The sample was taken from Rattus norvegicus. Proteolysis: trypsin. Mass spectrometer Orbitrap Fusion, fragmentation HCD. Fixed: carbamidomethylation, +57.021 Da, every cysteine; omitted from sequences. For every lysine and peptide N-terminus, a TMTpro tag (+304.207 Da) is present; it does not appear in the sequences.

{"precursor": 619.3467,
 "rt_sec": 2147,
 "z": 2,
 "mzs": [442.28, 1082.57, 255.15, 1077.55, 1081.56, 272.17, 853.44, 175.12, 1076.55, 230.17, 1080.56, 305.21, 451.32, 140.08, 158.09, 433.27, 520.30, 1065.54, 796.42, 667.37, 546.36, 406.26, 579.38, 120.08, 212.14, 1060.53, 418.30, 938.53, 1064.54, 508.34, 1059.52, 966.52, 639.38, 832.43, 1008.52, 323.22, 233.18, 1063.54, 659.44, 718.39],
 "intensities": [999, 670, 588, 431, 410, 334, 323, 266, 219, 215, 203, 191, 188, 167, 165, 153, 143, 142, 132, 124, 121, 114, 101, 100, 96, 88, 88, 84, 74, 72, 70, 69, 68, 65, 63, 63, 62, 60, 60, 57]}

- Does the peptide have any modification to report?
  No, none.

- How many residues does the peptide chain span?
  Its length is 8 residues.

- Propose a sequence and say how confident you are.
  TNFEGLPR
Confidence in the match: 99%
Other contenders: none found

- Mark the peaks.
  F immonium 120.08
y1-NH3 158.09
y1 175.12
y2-NH3 255.15
y2 272.17
cleaved tag 305.21
b1 406.26
y4 442.28
b2 520.30
a3 639.38
b3 667.37
y6 718.39
b4 796.42
y7 832.43
b5 853.44
a6 938.53
b6 966.52